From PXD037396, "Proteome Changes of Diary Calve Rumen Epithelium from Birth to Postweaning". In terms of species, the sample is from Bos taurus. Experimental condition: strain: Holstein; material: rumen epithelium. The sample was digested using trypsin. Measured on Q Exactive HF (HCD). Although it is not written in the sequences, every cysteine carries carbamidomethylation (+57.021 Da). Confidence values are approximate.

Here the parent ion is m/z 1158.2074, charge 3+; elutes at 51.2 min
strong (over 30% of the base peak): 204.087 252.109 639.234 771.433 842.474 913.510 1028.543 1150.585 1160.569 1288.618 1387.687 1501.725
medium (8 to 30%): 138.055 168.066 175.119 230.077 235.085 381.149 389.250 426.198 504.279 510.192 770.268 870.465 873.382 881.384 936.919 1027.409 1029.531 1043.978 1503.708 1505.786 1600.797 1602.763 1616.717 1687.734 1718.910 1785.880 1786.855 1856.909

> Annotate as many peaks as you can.
175.119 is y1 +R, 389.250 is y3 +LT, 504.279 is y4 +D, 771.433 is y7 +PAV, 842.474 is y8 +A, 913.510 is y9 +A, 1028.543 is y10 +D, 1288.618 is y12 +EM, 1387.687 is y13 +V, 1501.725 is y14 +N, 1600.797 is y15 +V, 1785.880 is y17 +GQ, 1856.909 is y18 +A, 252.109 is b2 +NH, 381.149 is b3 +E, 510.192 is b4 +E, 639.234 is b5 +E, 770.268 is b6 +M, 1027.409 is b8 +KE, 1616.717 is b13, 1687.734 is b14 +A, 936.919 is b16(2+) +GQ, 1602.763 is y29-NH3(2+), 235.085 is b2-NH3

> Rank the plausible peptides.
NHEEEMKEFSNQLAGQVNVEMDAAPAVDLTR (99%)

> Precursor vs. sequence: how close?
The calculated value is m/z 1158.2084, and the resulting error is -0.9 ppm.